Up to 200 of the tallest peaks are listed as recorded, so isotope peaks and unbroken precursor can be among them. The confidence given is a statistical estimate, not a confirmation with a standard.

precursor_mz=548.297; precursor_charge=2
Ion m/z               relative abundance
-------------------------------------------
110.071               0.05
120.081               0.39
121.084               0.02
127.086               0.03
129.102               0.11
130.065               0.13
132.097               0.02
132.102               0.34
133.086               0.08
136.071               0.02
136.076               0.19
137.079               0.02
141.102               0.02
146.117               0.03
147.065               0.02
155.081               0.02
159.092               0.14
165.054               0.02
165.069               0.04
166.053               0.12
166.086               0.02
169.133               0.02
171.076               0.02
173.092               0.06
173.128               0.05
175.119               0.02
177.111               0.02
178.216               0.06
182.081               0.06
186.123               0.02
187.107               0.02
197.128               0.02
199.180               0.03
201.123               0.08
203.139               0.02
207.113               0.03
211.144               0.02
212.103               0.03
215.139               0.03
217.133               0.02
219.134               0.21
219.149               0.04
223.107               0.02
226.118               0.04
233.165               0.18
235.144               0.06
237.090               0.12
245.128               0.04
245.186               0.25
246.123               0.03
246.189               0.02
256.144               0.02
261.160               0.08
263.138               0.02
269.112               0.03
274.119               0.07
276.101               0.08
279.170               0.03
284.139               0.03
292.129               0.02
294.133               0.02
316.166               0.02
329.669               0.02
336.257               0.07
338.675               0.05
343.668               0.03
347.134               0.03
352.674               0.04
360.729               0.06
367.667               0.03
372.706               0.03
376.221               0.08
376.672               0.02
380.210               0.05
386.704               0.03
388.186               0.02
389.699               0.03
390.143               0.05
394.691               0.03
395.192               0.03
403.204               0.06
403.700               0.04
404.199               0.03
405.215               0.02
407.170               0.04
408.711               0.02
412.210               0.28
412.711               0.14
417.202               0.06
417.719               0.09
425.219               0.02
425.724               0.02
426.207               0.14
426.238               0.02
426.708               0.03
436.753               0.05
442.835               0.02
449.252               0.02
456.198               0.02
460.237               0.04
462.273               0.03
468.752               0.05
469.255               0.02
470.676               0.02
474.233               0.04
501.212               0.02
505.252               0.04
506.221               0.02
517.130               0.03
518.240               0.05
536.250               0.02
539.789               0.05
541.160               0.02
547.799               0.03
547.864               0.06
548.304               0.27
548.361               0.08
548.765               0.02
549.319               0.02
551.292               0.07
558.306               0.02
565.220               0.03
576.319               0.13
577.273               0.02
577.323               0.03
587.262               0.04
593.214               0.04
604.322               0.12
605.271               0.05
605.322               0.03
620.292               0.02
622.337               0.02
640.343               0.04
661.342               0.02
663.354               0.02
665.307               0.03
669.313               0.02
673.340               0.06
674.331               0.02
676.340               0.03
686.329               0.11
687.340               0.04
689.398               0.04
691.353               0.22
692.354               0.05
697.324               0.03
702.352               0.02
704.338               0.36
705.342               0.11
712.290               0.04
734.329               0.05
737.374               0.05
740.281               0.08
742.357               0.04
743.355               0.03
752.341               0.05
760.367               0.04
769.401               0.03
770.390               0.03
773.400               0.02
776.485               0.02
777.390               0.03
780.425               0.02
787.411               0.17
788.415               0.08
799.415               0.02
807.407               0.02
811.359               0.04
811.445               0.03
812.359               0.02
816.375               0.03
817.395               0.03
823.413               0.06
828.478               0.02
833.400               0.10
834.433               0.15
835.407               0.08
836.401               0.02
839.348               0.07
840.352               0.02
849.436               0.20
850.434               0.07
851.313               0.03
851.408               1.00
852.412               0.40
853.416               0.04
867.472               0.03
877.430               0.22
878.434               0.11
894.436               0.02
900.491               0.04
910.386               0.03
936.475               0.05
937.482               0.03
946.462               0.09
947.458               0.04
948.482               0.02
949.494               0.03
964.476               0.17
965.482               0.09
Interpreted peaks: 132.102 y(1) +L, 245.186 y(2) +I, 276.101 b(2) +M(+15.99)Q, 390.143 b(3) +N, 518.240 b(4) +K, 605.271 b(5) +S, 704.338 b(6) +V, 352.674 b(6)++, 851.408 b(7) +F, 426.207 b(7)++, 212.103 b(2)-CH4SO, 501.212 b(4)-NH3, 587.262 b(5)-H2O, 294.133 b(5)-H2O++, 640.343 b(6)-CH4SO, 686.329 b(6)-H2O, 343.668 b(6)-H2O++, 787.411 b(7)-CH4SO, 833.400 b(7)-H2O, 417.202 b(7)-H2O++, 900.491 b(8)-CH4SO, 474.233 b(8)-NH3++, 577.273 a(5), 676.340 a(6), 823.413 a(7), 539.789 p-NH3++, 462.273 int. KSVF, 120.081 imm F, 121.084 imm F isotope, 246.189 y(2) isotope, 426.708 b(7)++ isotope, 705.342 b(6) isotope, 788.415 b(7)-CH4SO isotope, 852.412 b(7) isotope, 853.416 b(7) 2nd isotope
Best hit: M(+15.99)QNKSVFIL (secure, 99%)
Mods: oxidation on M1
Chemical formula: C49H82N12O14S
Calculated mass: 1094.5794 Da
Bond coverage: 7 of 8
From protein: Protein HTATIP2 (HTATIP2, Q9BUP3)
Position in protein: 16-24
Another precursor seems to contribute: GRYQVSWSL [z=2] - 219.134 y(2), 405.215 y(3), 505.252 b(4), 604.322 b(5), 691.353 b(6), 877.430 b(7)

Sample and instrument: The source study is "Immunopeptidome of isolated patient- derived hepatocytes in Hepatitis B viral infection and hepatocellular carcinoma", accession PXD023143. Taxon: Homo sapiens. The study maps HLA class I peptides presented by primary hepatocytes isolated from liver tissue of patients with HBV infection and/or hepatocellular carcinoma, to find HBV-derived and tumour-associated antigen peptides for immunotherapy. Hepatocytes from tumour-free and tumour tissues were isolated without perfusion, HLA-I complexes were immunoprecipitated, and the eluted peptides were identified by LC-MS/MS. Experimental condition: extract: HLA-I bound peptides (immunoprecipitation). Take into account that no protease digestion was applied to these peptides. Data were collected with HCD fragmentation on Orbitrap Fusion Lumos.